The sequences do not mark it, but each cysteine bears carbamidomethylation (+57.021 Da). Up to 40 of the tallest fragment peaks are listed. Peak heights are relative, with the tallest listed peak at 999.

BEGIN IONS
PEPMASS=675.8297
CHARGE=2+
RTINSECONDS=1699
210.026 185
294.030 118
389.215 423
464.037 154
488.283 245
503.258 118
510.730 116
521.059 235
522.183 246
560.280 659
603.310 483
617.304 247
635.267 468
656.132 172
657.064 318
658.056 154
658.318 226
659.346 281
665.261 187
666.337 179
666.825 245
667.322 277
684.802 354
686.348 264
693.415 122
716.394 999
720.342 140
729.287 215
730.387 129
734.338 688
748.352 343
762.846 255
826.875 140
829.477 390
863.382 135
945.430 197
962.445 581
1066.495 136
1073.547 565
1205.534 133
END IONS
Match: NYDEIIDVNQK, probability 0.99
Mods: none; Chemical formula: C58H91N15O22; Precursor mass error: -1.1 ppm; Explained intensity: 49%; Cleavages seen: 6 of 10; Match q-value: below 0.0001; From protein: Arginase (arg, P60087); Residues: 71-81; Measured neutral mass: 1349.645 Da; Residues whose order the peaks leave open: N1-Y2, D3-E4, N9-K11
What each peak is: 389.215 y3 | 488.283 y4 | 603.310 y5 | 716.394 y6 | 829.477 y7 | 1073.547 y9 | 522.183 b4 | 635.267 b5 | 748.352 b6 | 863.382 b7 | 962.445 b8 | 945.430 b8-NH3 | 666.825 precursor-H2O^2+ | 667.322 precursor-NH3^2+

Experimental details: organism=Staphylococcus aureus. Sample details: strain: USA300 JE2; material: cells; medium: tryptic soy agar with 100 mM MgCl2; time: 24 h growth; extract: streptavidin enrichment of probe-labelled proteins. Digestion enzyme: trypsin. Mass spectrometer: LTQ Orbitrap. Fragmentation method: CID.